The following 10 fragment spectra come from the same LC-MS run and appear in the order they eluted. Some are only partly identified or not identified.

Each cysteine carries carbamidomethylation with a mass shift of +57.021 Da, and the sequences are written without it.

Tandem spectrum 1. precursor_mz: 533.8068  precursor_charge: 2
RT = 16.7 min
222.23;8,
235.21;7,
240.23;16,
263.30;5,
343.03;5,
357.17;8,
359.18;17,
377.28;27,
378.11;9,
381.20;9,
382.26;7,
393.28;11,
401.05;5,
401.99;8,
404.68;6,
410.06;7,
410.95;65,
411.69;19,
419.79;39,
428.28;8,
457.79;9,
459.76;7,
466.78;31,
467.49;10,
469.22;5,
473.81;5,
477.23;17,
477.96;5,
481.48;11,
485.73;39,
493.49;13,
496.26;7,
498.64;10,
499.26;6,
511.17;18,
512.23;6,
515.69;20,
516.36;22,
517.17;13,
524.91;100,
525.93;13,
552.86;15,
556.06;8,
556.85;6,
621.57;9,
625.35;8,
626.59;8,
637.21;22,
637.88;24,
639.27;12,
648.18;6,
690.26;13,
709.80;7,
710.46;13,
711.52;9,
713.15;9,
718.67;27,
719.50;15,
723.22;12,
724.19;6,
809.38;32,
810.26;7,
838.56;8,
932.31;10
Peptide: IDQAQK(+6)HSK(+6)
How sure: confident
Mods: a heavy SILAC label on K6 and a heavy SILAC label on K9
Calculated mass: 1065.5970 Da
Backbone bonds with an ion: 7 of 8
Protein match: Troponin T, fast skeletal muscle (Tnnt3, Q9QZ47)
Taxon: Mus musculus
Annotated peaks:
222.23;8 = none,
235.21;7 = none,
240.23;16 = y(2),
263.30;5 = none,
343.03;5 = none,
357.17;8 = b(3),
359.18;17 = y(3)-18,
377.28;27 = y(3),
378.11;9 = y(3) 13C,
381.20;9 = none,
382.26;7 = none,
393.28;11 = none,
401.05;5 = none,
401.99;8 = none,
404.68;6 = none,
410.06;7 = b(4)-18,
410.95;65 = none,
411.69;19 = none,
419.79;39 = y(7)(2+),
428.28;8 = b(4),
457.79;9 = none,
459.76;7 = none,
466.78;31 = none,
467.49;10 = none,
469.22;5 = none,
473.81;5 = none,
477.23;17 = y(8)(2+),
477.96;5 = none,
481.48;11 = none,
485.73;39 = none,
493.49;13 = none,
496.26;7 = none,
498.64;10 = none,
499.26;6 = none,
511.17;18 = y(4),
512.23;6 = y(4) 13C,
515.69;20 = none,
516.36;22 = none,
517.17;13 = none,
524.91;100 = parent-18(2+),
525.93;13 = none,
552.86;15 = none,
556.06;8 = b(5),
556.85;6 = none,
621.57;9 = none,
625.35;8 = none,
626.59;8 = none,
637.21;22 = none,
637.88;24 = none,
639.27;12 = y(5),
648.18;6 = none,
690.26;13 = b(6),
709.80;7 = none,
710.46;13 = y(6),
711.52;9 = none,
713.15;9 = none,
718.67;27 = none,
719.50;15 = none,
723.22;12 = none,
724.19;6 = none,
809.38;32 = b(7)-18,
810.26;7 = none,
838.56;8 = y(7),
932.31;10 = none

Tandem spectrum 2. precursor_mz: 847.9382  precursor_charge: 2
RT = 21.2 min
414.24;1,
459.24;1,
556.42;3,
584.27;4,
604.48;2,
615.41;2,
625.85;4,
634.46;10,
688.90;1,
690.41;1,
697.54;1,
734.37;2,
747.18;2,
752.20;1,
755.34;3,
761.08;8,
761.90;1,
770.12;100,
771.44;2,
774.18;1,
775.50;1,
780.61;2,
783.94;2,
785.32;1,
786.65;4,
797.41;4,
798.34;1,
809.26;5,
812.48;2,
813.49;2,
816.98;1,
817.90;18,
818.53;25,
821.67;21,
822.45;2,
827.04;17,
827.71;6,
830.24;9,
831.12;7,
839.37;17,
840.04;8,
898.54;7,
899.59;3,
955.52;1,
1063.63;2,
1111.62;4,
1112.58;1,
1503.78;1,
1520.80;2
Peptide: GAP(ox)GERGRP(ox)GLP(ox)GAAGAR
How sure: unlikely
Annotated peaks:
414.24;1 = none,
459.24;1 = none,
556.42;3 = none,
584.27;4 = b(6),
604.48;2 = none,
615.41;2 = y(7),
625.85;4 = none,
634.46;10 = y(13)(2+),
688.90;1 = none,
690.41;1 = none,
697.54;1 = none,
734.37;2 = none,
747.18;2 = none,
752.20;1 = none,
755.34;3 = none,
761.08;8 = b(17)(2+),
761.90;1 = none,
770.12;100 = none,
771.44;2 = none,
774.18;1 = none,
775.50;1 = none,
780.61;2 = none,
783.94;2 = y(16)(2+),
785.32;1 = none,
786.65;4 = none,
797.41;4 = b(8),
798.34;1 = b(8) 13C,
809.26;5 = none,
812.48;2 = none,
813.49;2 = none,
816.98;1 = none,
817.90;18 = none,
818.53;25 = none,
821.67;21 = none,
822.45;2 = none,
827.04;17 = none,
827.71;6 = none,
830.24;9 = none,
831.12;7 = none,
839.37;17 = none,
840.04;8 = none,
898.54;7 = y(10),
899.59;3 = y(10) 13C,
955.52;1 = none,
1063.63;2 = none,
1111.62;4 = y(12),
1112.58;1 = y(12) 13C,
1503.78;1 = none,
1520.80;2 = b(17)

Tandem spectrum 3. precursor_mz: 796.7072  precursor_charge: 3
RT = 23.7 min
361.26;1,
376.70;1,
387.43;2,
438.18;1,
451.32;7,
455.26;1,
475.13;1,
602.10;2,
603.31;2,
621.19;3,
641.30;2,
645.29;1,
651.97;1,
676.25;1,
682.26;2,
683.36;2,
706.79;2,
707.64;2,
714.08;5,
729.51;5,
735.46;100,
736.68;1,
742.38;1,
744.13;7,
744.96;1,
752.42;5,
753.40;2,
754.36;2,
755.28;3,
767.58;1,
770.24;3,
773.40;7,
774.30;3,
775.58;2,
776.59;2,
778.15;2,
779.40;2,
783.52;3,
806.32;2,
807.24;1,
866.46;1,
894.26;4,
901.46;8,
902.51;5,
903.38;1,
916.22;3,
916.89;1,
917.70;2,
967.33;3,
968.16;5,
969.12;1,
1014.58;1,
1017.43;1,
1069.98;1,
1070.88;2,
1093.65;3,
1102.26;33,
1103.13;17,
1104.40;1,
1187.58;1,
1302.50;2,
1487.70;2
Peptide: GQP(ox)GVM(ox)GFP(ox)GPKGNDGAP(ox)GKNGER
How sure: likely
Annotated peaks:
361.26;1 = none,
376.70;1 = none,
387.43;2 = y(7)(2+),
438.18;1 = none,
451.32;7 = y(9)(2+),
455.26;1 = none,
475.13;1 = none,
602.10;2 = none,
603.31;2 = none,
621.19;3 = none,
641.30;2 = b(7)-18,
645.29;1 = none,
651.97;1 = none,
676.25;1 = none,
682.26;2 = none,
683.36;2 = none,
706.79;2 = none,
707.64;2 = none,
714.08;5 = none,
729.51;5 = none,
735.46;100 = none,
736.68;1 = none,
742.38;1 = none,
744.13;7 = none,
744.96;1 = none,
752.42;5 = none,
753.40;2 = none,
754.36;2 = none,
755.28;3 = y(7)-18,
767.58;1 = none,
770.24;3 = none,
773.40;7 = y(7),
774.30;3 = y(7) 13C,
775.58;2 = none,
776.59;2 = none,
778.15;2 = none,
779.40;2 = none,
783.52;3 = none,
806.32;2 = b(8),
807.24;1 = b(8) 13C,
866.46;1 = none,
894.26;4 = y(18)(2+),
901.46;8 = none,
902.51;5 = none,
903.38;1 = none,
916.22;3 = none,
916.89;1 = none,
917.70;2 = none,
967.33;3 = y(19)(2+),
968.16;5 = none,
969.12;1 = none,
1014.58;1 = none,
1017.43;1 = none,
1069.98;1 = none,
1070.88;2 = none,
1093.65;3 = none,
1102.26;33 = y(22)(2+),
1103.13;17 = none,
1104.40;1 = none,
1187.58;1 = none,
1302.50;2 = none,
1487.70;2 = none

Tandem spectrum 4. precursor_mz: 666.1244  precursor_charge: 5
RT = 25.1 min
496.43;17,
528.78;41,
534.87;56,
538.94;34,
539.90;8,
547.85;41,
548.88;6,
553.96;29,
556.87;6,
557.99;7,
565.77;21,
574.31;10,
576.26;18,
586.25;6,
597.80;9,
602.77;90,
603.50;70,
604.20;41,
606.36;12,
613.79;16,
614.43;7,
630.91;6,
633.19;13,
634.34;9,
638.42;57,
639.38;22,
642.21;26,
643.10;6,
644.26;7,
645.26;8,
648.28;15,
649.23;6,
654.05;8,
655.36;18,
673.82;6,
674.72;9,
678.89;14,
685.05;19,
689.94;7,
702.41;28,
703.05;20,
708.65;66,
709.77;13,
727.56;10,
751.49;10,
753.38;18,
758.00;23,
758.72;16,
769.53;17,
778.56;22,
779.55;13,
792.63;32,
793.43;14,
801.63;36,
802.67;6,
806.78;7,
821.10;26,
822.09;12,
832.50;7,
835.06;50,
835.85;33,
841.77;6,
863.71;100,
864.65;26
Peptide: DGQP(ox)GHKGERGYP(ox)GSIGPTGAAGAP(ox)GPHGSVGPAGK
How sure: unlikely
Annotated peaks:
496.43;17 = none,
528.78;41 = none,
534.87;56 = y(19)(3+),
538.94;34 = y(12)(2+),
539.90;8 = none,
547.85;41 = none,
548.88;6 = none,
553.96;29 = none,
556.87;6 = none,
557.99;7 = none,
565.77;21 = none,
574.31;10 = none,
576.26;18 = none,
586.25;6 = none,
597.80;9 = none,
602.77;90 = none,
603.50;70 = none,
604.20;41 = none,
606.36;12 = none,
613.79;16 = none,
614.43;7 = none,
630.91;6 = none,
633.19;13 = none,
634.34;9 = none,
638.42;57 = none,
639.38;22 = none,
642.21;26 = none,
643.10;6 = none,
644.26;7 = none,
645.26;8 = none,
648.28;15 = none,
649.23;6 = none,
654.05;8 = none,
655.36;18 = none,
673.82;6 = none,
674.72;9 = none,
678.89;14 = none,
685.05;19 = none,
689.94;7 = none,
702.41;28 = none,
703.05;20 = none,
708.65;66 = b(22)(3+),
709.77;13 = none,
727.56;10 = none,
751.49;10 = none,
753.38;18 = none,
758.00;23 = none,
758.72;16 = none,
769.53;17 = none,
778.56;22 = b(15)(2+),
779.55;13 = none,
792.63;32 = none,
793.43;14 = none,
801.63;36 = y(19)(2+),
802.67;6 = none,
806.78;7 = none,
821.10;26 = none,
822.09;12 = none,
832.50;7 = none,
835.06;50 = b(16)(2+),
835.85;33 = none,
841.77;6 = none,
863.71;100 = b(17)(2+),
864.65;26 = none

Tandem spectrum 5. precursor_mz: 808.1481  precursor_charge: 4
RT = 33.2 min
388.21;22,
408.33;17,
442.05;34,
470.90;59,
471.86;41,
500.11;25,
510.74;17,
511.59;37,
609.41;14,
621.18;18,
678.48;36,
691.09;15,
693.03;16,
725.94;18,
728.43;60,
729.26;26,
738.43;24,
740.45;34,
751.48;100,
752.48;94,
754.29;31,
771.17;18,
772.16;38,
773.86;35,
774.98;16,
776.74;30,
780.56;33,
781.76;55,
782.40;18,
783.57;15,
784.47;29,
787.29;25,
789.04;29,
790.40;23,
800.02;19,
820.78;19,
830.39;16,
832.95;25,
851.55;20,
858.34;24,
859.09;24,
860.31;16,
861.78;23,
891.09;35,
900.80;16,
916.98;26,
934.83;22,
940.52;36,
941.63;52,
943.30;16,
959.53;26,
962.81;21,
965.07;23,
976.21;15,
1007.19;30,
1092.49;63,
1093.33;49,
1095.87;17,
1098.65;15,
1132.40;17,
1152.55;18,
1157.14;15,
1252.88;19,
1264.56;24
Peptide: none found

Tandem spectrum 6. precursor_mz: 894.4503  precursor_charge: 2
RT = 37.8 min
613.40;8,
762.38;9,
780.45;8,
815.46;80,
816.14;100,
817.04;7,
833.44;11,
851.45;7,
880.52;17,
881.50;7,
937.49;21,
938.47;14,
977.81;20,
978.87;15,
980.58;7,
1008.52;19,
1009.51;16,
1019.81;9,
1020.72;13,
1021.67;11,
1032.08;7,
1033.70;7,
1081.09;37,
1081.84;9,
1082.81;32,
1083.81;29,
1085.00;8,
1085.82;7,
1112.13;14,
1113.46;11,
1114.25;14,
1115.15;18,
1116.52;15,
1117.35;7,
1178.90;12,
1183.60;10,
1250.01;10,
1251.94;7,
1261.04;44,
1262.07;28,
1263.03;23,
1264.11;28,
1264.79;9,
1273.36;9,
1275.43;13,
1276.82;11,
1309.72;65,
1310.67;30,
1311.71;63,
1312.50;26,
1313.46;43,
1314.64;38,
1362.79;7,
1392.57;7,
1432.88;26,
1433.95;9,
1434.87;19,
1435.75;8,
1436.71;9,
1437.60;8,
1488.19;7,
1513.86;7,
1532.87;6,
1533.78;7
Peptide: TGPP(ox)GPSGIAGPP(ox)GPP(ox)GAAGK
How sure: unlikely
Annotated peaks:
613.40;8 = y(7),
762.38;9 = b(9)-18,
780.45;8 = b(9),
815.46;80 = y(19)(2+),
816.14;100 = none,
817.04;7 = none,
833.44;11 = b(10)-18,
851.45;7 = b(10),
880.52;17 = y(10),
881.50;7 = y(10) 13C,
937.49;21 = y(11),
938.47;14 = y(11) 13C,
977.81;20 = none,
978.87;15 = none,
980.58;7 = none,
1008.52;19 = y(12),
1009.51;16 = none,
1019.81;9 = none,
1020.72;13 = none,
1021.67;11 = none,
1032.08;7 = none,
1033.70;7 = none,
1081.09;37 = none,
1081.84;9 = none,
1082.81;32 = none,
1083.81;29 = none,
1085.00;8 = none,
1085.82;7 = none,
1112.13;14 = none,
1113.46;11 = none,
1114.25;14 = none,
1115.15;18 = none,
1116.52;15 = none,
1117.35;7 = none,
1178.90;12 = none,
1183.60;10 = none,
1250.01;10 = none,
1251.94;7 = none,
1261.04;44 = none,
1262.07;28 = none,
1263.03;23 = none,
1264.11;28 = none,
1264.79;9 = none,
1273.36;9 = none,
1275.43;13 = none,
1276.82;11 = none,
1309.72;65 = none,
1310.67;30 = none,
1311.71;63 = none,
1312.50;26 = none,
1313.46;43 = none,
1314.64;38 = none,
1362.79;7 = y(16),
1392.57;7 = none,
1432.88;26 = none,
1433.95;9 = none,
1434.87;19 = none,
1435.75;8 = none,
1436.71;9 = none,
1437.60;8 = none,
1488.19;7 = none,
1513.86;7 = b(18),
1532.87;6 = y(18),
1533.78;7 = y(18) 13C

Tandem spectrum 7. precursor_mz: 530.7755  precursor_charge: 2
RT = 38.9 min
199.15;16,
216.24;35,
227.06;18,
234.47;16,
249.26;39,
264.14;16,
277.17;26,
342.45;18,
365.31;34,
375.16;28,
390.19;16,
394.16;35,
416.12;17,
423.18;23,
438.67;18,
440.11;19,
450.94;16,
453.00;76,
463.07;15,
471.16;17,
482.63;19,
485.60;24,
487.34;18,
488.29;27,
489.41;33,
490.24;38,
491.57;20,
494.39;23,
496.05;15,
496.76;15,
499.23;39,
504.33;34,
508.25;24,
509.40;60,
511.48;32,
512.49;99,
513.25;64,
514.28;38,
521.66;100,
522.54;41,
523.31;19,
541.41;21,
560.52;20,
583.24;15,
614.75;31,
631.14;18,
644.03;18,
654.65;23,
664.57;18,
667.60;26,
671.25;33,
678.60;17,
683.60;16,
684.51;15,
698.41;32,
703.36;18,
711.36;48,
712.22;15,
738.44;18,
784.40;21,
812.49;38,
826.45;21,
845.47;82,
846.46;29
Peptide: M(ox)SDGLFLQK(+6)
How sure: possible
Annotated peaks:
199.15;16 = none,
216.24;35 = none,
227.06;18 = none,
234.47;16 = none,
249.26;39 = none,
264.14;16 = y(2)-17,
277.17;26 = none,
342.45;18 = none,
365.31;34 = none,
375.16;28 = none,
390.19;16 = none,
394.16;35 = y(3),
416.12;17 = none,
423.18;23 = none,
438.67;18 = none,
440.11;19 = none,
450.94;16 = none,
453.00;76 = none,
463.07;15 = none,
471.16;17 = none,
482.63;19 = none,
485.60;24 = none,
487.34;18 = none,
488.29;27 = none,
489.41;33 = none,
490.24;38 = none,
491.57;20 = none,
494.39;23 = none,
496.05;15 = none,
496.76;15 = none,
499.23;39 = none,
504.33;34 = none,
508.25;24 = none,
509.40;60 = none,
511.48;32 = none,
512.49;99 = none,
513.25;64 = none,
514.28;38 = none,
521.66;100 = parent-18(2+),
522.54;41 = none,
523.31;19 = none,
541.41;21 = y(4),
560.52;20 = none,
583.24;15 = none,
614.75;31 = none,
631.14;18 = none,
644.03;18 = none,
654.65;23 = none,
664.57;18 = none,
667.60;26 = none,
671.25;33 = none,
678.60;17 = none,
683.60;16 = none,
684.51;15 = none,
698.41;32 = none,
703.36;18 = none,
711.36;48 = y(6),
712.22;15 = y(6) 13C,
738.44;18 = none,
784.40;21 = none,
812.49;38 = none,
826.45;21 = y(7),
845.47;82 = none,
846.46;29 = none

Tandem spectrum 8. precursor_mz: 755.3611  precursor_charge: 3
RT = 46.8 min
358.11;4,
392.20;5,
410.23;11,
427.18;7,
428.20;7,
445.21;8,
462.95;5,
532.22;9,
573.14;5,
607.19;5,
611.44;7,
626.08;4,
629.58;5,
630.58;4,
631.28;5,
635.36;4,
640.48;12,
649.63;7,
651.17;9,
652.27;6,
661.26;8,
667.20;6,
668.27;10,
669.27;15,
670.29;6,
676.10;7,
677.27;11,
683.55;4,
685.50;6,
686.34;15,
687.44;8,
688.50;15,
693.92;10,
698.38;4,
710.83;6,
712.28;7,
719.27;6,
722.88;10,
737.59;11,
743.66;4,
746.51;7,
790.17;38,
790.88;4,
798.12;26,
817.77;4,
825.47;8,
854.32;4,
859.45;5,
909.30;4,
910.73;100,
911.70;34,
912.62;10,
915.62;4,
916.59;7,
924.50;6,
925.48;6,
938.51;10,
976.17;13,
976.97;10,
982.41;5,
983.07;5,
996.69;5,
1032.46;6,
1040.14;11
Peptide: GENGSP(ox)GAPGAPGHP(ox)GPPGPVGPSGK
How sure: unlikely
Alternative assignments: GENGSP(ox)GAPGAPGHPGPP(ox)GPVGPSGK, unlikely; GENGSP(ox)GAPGAP(ox)GHPGPPGPVGPSGK, unlikely
Annotated peaks under the best match:
358.11;4 = b(4),
392.20;5 = none,
410.23;11 = none,
427.18;7 = none,
428.20;7 = none,
445.21;8 = none,
462.95;5 = none,
532.22;9 = none,
573.14;5 = none,
607.19;5 = none,
611.44;7 = none,
626.08;4 = none,
629.58;5 = none,
630.58;4 = none,
631.28;5 = none,
635.36;4 = none,
640.48;12 = none,
649.63;7 = none,
651.17;9 = none,
652.27;6 = none,
661.26;8 = none,
667.20;6 = none,
668.27;10 = b(8)-18,
669.27;15 = b(8)-17,
670.29;6 = b(8)-17 13C,
676.10;7 = none,
677.27;11 = y(15)(2+),
683.55;4 = none,
685.50;6 = none,
686.34;15 = b(8),
687.44;8 = b(8) 13C,
688.50;15 = none,
693.92;10 = none,
698.38;4 = y(8),
710.83;6 = none,
712.28;7 = none,
719.27;6 = none,
722.88;10 = none,
737.59;11 = none,
743.66;4 = none,
746.51;7 = none,
790.17;38 = y(18)(2+),
790.88;4 = none,
798.12;26 = none,
817.77;4 = none,
825.47;8 = y(19)(2+),
854.32;4 = none,
859.45;5 = none,
909.30;4 = none,
910.73;100 = y(21)(2+) or b(21)(2+),
911.70;34 = none,
912.62;10 = none,
915.62;4 = none,
916.59;7 = none,
924.50;6 = none,
925.48;6 = none,
938.51;10 = none,
976.17;13 = none,
976.97;10 = none,
982.41;5 = none,
983.07;5 = none,
996.69;5 = none,
1032.46;6 = none,
1040.14;11 = none

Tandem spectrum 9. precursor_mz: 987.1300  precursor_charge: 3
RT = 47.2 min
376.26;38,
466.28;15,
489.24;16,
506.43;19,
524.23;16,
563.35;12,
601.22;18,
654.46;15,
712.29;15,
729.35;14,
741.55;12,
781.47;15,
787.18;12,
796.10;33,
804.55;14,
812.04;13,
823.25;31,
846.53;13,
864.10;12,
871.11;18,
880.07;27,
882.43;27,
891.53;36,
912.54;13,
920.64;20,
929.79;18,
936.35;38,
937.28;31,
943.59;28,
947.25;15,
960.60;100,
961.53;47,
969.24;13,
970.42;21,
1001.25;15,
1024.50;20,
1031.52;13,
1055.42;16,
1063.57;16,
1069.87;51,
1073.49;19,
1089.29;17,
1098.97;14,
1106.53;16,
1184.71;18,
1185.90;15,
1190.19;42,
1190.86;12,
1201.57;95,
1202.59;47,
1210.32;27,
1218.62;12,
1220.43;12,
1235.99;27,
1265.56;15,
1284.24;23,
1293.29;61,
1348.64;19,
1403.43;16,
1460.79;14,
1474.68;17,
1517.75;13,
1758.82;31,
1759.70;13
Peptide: GPSGPQGPSGPP(ox)GPKGNSGEP(ox)GAP(ox)GNKGDTGAK
How sure: unlikely
Annotated peaks:
376.26;38 = y(4),
466.28;15 = none,
489.24;16 = none,
506.43;19 = none,
524.23;16 = b(6),
563.35;12 = b(7)-18,
601.22;18 = y(13)(2+),
654.46;15 = none,
712.29;15 = none,
729.35;14 = none,
741.55;12 = none,
781.47;15 = none,
787.18;12 = b(18)(2+),
796.10;33 = none,
804.55;14 = none,
812.04;13 = none,
823.25;31 = y(18)(2+),
846.53;13 = none,
864.10;12 = none,
871.11;18 = b(20)-18(2+),
880.07;27 = b(20)(2+),
882.43;27 = none,
891.53;36 = none,
912.54;13 = none,
920.64;20 = none,
929.79;18 = none,
936.35;38 = y(20)(2+) or b(21)(2+),
937.28;31 = none,
943.59;28 = none,
947.25;15 = none,
960.60;100 = y(10),
961.53;47 = y(10) 13C,
969.24;13 = none,
970.42;21 = none,
1001.25;15 = none,
1024.50;20 = none,
1031.52;13 = y(11),
1055.42;16 = none,
1063.57;16 = none,
1069.87;51 = y(23)(2+),
1073.49;19 = none,
1089.29;17 = none,
1098.97;14 = none,
1106.53;16 = none,
1184.71;18 = none,
1185.90;15 = none,
1190.19;42 = y(26)(2+),
1190.86;12 = none,
1201.57;95 = y(13),
1202.59;47 = y(13) 13C,
1210.32;27 = none,
1218.62;12 = y(27)(2+),
1220.43;12 = none,
1235.99;27 = none,
1265.56;15 = none,
1284.24;23 = none,
1293.29;61 = none,
1348.64;19 = none,
1403.43;16 = y(31)(2+),
1460.79;14 = none,
1474.68;17 = y(16),
1517.75;13 = none,
1758.82;31 = b(20),
1759.70;13 = b(20) 13C

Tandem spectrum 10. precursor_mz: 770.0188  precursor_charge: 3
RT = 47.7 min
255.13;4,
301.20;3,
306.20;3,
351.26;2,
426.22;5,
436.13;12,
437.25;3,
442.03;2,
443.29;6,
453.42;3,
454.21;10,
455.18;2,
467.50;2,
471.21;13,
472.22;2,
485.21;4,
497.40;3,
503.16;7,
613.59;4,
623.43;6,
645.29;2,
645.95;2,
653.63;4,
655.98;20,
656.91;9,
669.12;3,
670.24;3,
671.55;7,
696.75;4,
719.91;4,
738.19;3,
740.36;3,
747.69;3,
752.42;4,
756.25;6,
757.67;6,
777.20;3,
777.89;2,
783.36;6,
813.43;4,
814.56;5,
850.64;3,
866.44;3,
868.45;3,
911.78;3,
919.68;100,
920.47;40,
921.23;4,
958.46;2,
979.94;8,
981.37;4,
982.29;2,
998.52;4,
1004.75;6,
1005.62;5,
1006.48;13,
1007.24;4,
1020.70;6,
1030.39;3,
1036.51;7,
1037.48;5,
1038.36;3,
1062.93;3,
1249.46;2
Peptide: GENGLP(ox)GDNGAP(ox)GPMGPRGAP(ox)GER
How sure: unlikely
Alternative assignments: GENGLP(ox)GDNGAPGPMGP(ox)RGAP(ox)GER, unlikely
Annotated peaks under the best match:
255.13;4 = none,
301.20;3 = b(3),
306.20;3 = none,
351.26;2 = none,
426.22;5 = none,
436.13;12 = b(9)(2+),
437.25;3 = none,
442.03;2 = none,
443.29;6 = none,
453.42;3 = none,
454.21;10 = b(5)-17,
455.18;2 = b(5)-17 13C,
467.50;2 = none,
471.21;13 = b(5),
472.22;2 = b(5) 13C,
485.21;4 = none,
497.40;3 = none,
503.16;7 = none,
613.59;4 = none,
623.43;6 = none,
645.29;2 = none,
645.95;2 = none,
653.63;4 = none,
655.98;20 = y(13)(2+),
656.91;9 = none,
669.12;3 = none,
670.24;3 = none,
671.55;7 = none,
696.75;4 = none,
719.91;4 = y(15)(2+),
738.19;3 = none,
740.36;3 = y(7)-18,
747.69;3 = none,
752.42;4 = none,
756.25;6 = b(8),
757.67;6 = none,
777.20;3 = none,
777.89;2 = none,
783.36;6 = none,
813.43;4 = none,
814.56;5 = none,
850.64;3 = none,
866.44;3 = none,
868.45;3 = none,
911.78;3 = none,
919.68;100 = y(19)(2+),
920.47;40 = none,
921.23;4 = none,
958.46;2 = none,
979.94;8 = none,
981.37;4 = b(11)-17,
982.29;2 = b(11)-17 13C,
998.52;4 = b(11),
1004.75;6 = none,
1005.62;5 = none,
1006.48;13 = none,
1007.24;4 = none,
1020.70;6 = none,
1030.39;3 = none,
1036.51;7 = none,
1037.48;5 = none,
1038.36;3 = none,
1062.93;3 = none,
1249.46;2 = none

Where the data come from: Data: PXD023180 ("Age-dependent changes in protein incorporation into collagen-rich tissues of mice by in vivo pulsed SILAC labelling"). organism=Mus musculus. Experimental condition: treatment: pulsed SILAC heavy lysine diet. Digestion: trypsin. Fragmentation was carried out by CID. Expect fragment mass errors of up to 0.5 m/z.